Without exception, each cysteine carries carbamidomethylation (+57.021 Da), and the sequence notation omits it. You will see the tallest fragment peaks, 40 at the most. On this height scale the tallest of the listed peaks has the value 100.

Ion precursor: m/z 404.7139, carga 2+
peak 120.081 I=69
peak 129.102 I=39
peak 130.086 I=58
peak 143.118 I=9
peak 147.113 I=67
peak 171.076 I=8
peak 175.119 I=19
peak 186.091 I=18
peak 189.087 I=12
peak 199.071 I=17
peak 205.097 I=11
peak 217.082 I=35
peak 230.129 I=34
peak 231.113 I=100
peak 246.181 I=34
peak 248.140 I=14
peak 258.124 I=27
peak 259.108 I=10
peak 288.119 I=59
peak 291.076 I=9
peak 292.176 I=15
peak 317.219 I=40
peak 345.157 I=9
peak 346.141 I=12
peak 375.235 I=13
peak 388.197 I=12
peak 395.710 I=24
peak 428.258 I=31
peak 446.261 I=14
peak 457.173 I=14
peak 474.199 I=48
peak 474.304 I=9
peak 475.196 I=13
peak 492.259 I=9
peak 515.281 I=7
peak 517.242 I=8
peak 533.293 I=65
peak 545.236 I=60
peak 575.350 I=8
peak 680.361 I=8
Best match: QFSEAVK (near certain)
Chemical formula: C36H57N9O12 | Calculated monoisotopic mass: 807.4127 Da | Error: +0.7 ppm | Intensity explained: 68% | Bonds covered: 6 of 6 | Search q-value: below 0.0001 | Source protein: Isocitrate lyase (icl, P9WKK7) | Species: Mycobacterium tuberculosis | Stretches of unproven order: none
Fragment ions: 120.081 Imm-F | 147.113 y1+ | 533.293 y5+ | 545.236 b5-H2O+ | 288.119 int SEA | 130.086 y1-NH3+ | 474.199 b4-H2O+ | 317.219 y3+ | 129.102 y1-H2O+ | 217.082 int SE | 246.181 y2+ | 258.124 b2-H2O+ | 395.710 p-H2O++ | 199.071 int SE-H2O | 446.261 y4+ | 248.140 a2+ | 346.141 b3-NH3+ | 189.087 int SE-CO | 259.108 b2-NH3+ | 345.157 b3-H2O+ | 680.361 y6+ | 515.281 y5-H2O+

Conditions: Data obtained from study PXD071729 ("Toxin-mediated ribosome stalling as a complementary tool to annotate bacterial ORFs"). Sample source (organism): Mycobacterium tuberculosis H37Rv. Protein cleavage by trypsin. Spectra were acquired on Orbitrap Eclipse.